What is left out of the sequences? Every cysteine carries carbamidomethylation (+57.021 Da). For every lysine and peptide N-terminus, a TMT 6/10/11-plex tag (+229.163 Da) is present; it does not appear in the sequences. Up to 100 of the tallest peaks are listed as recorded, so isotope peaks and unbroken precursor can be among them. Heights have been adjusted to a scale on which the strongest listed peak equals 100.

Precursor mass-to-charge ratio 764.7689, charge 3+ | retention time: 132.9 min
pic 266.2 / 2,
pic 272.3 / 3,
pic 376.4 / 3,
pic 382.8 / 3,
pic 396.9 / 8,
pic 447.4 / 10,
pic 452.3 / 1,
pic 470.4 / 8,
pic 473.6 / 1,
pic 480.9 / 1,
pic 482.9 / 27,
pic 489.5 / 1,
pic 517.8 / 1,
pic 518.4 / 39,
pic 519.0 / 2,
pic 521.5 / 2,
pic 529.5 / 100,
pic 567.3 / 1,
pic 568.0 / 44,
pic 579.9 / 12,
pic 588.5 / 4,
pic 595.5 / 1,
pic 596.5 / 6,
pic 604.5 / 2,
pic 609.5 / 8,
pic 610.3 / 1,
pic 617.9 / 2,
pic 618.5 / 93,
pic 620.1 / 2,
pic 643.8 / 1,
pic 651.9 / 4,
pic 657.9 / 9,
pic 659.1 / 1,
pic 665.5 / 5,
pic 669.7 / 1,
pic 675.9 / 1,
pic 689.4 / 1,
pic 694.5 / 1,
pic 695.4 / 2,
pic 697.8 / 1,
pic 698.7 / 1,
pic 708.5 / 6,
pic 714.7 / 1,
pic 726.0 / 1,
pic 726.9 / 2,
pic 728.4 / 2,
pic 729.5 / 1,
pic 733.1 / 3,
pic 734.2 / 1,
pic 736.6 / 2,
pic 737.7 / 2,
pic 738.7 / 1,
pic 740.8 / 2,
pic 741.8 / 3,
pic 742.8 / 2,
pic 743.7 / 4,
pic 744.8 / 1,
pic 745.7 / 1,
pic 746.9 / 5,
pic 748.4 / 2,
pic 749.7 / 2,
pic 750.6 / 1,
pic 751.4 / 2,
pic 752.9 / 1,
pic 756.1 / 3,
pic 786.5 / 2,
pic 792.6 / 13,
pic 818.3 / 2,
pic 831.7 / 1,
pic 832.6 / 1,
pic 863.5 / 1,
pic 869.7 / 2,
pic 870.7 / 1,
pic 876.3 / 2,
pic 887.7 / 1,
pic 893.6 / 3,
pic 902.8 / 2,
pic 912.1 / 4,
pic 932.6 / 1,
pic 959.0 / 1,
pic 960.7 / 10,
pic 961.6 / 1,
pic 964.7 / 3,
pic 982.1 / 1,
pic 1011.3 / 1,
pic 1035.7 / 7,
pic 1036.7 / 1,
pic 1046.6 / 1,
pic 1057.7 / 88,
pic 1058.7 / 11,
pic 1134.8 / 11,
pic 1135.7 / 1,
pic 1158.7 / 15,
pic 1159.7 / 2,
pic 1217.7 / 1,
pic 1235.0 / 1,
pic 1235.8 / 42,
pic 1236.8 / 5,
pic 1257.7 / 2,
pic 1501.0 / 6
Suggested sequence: IGPPAVEAAVTPPAPPQPTPR
ID confidence: 0.99
Other possibilities: none close
PTMs: only the fixed ones; Molecular formula: C102[13C]4H171N26[15N]O29; Calculated monoisotopic mass: 2291.2841 Da; Precursor mass error: +0.4 ppm; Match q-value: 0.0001; Protein: Transcription factor Sp2 (SP2, Q02086); Position in protein: 45-65; Species: Homo sapiens; Observed mass: 2291.285 Da
Fragment annotation: y10^2 = 529.5, b11^2 = 618.5, y10 = 1057.7, b10^2 = 568.0, b11 = 1235.8, b9^2 = 518.4, b8^2 = 482.9, y11 = 1158.7, y7 = 792.6, y11^2 = 579.9, b10 = 1134.8, y10 isotope = 1058.7, b7^2 = 447.4, y9 = 960.7, b12-H2O^2 = 657.9, y4 = 470.4, b11-H2O^2 = 609.5, y7^2 = 396.9, b9 = 1035.7, b14 = 1501.0, b5 = 665.5, b11 isotope = 1236.8, b17^2 = 912.1, y15-H2O^2 = 756.1, b7 = 893.6, b8 = 964.7, y2 = 272.3, y11 isotope = 1159.7, y9 isotope = 961.6, b10 isotope = 1135.7, b9 isotope = 1036.7

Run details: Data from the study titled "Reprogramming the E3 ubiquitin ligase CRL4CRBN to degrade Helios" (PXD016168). Derived from Homo sapiens. Conditions of this sample: run type: fraction series; strain: Jurkat; material: cells; health: T-cell acute lymphoblastic leukemia cell line; time: 4 hours; tmt channels: vehicle (DMSO) x3, ALV1 1 µM, ALV2 1 µM; fraction: 17. The proteins underwent trypsin digestion. Precursors were fragmented using CID; instrument: Orbitrap Fusion Lumos. The fragment scans are low resolution (about ±0.5 m/z).